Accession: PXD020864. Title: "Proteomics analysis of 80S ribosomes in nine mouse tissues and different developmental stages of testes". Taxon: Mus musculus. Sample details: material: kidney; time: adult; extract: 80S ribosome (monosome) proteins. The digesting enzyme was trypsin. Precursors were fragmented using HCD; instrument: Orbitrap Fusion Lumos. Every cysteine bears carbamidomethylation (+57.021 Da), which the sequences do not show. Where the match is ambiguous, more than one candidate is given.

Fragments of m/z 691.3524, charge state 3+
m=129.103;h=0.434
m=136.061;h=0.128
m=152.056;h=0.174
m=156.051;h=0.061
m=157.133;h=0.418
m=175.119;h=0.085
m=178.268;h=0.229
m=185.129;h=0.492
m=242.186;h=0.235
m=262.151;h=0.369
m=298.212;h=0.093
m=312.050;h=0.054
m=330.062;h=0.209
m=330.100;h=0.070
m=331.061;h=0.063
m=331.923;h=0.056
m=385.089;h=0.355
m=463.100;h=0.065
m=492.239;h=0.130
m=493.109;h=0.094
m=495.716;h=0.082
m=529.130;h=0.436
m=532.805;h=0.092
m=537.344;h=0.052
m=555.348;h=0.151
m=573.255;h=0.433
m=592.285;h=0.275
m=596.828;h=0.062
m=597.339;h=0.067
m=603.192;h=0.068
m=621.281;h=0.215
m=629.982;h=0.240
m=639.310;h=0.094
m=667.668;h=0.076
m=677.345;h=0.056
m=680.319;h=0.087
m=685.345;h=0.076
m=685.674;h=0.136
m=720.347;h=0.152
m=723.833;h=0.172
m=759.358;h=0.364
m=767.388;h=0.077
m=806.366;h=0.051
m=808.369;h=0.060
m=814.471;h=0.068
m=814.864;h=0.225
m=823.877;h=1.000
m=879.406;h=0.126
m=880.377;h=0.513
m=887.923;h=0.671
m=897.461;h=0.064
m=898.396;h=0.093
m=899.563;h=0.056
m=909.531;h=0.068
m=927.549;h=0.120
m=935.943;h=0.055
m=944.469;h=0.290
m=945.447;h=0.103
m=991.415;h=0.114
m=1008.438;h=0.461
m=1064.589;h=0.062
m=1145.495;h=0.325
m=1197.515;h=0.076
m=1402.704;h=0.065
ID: ALLKEASTIHQCVETESR
Certainty: very high, 99%
Elemental formula: C86H146N26O31S
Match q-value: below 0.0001
Protein match: Acyl-coenzyme A synthetase ACSM2, mitochondrial (Acsm2, Q8K0L3)
Neutral mass: 2071.035 Da
Explained peaks: 157.133: a2, 175.119: y1, 185.129: b2, 242.186: int(LK), 262.151: y2, 298.212: b3, 492.239: y4, 495.716: y8-H2O(2+), 532.805: b10(2+), 537.344: b5-H2O, 555.348: b5, 573.255: y9(2+), 592.285: y15(3+), 596.828: b11(2+), 621.281: y5, 629.982: y16(3+), 667.668: y17(3+), 680.319: y11(2+), 685.345: prec-H2O(3+), 685.674: prec-NH3(3+), 720.347: y6, 723.833: y12(2+), 759.358: y13(2+), 814.471: b8, 814.864: y14-H2O(2+), 823.877: y14(2+), 879.406: y15-NH3(2+), 880.377: y7, 887.923: y15(2+), 909.531: b9-H2O, 927.549: b9, 935.943: y16-NH3(2+), 944.469: y16(2+), 991.415: y8-NH3, 1008.438: y8, 1064.589: b10, 1145.495: y9